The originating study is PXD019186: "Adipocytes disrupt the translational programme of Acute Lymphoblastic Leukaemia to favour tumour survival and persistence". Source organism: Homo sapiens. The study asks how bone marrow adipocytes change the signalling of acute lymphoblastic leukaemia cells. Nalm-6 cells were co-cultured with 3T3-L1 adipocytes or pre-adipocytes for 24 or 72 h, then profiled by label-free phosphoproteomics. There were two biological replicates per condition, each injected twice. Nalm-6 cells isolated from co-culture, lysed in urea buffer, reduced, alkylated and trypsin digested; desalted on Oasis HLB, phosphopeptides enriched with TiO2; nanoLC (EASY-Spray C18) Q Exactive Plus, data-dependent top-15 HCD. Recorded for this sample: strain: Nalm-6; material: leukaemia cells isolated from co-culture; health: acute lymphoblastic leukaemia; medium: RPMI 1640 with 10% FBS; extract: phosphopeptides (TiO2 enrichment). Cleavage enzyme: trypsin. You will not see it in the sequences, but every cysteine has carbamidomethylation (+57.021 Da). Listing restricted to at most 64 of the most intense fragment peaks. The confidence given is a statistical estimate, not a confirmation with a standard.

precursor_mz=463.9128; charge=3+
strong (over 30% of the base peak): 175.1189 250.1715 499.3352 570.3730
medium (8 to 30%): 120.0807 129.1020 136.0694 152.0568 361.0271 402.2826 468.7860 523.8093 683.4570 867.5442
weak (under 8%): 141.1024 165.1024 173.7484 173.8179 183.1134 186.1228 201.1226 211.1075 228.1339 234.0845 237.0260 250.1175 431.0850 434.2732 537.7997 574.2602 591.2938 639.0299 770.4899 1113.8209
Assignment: LNQS[+79.9663]PSLAPVKR
Conf.: confident, 99%
Chemical formula: C57H101N18O20P | Mass error: -0.8 ppm | Cleavages seen: 8 of 11 | Taxon: Homo sapiens
Peak assignments: y1 +R = 175.1189, y3 +VK = 402.2826, y4 +P = 499.3352, y4^2 = 250.1715, y5 +A = 570.3730, y6 +L = 683.4570, y7 +S = 770.4899, y8 +P = 867.5442, y8^2 = 434.2732, b2 +LN = 228.1339, y9-98^2 = 468.7860, b2-17 = 211.1075, int. SL-18 = 183.1134, int. SL = 201.1226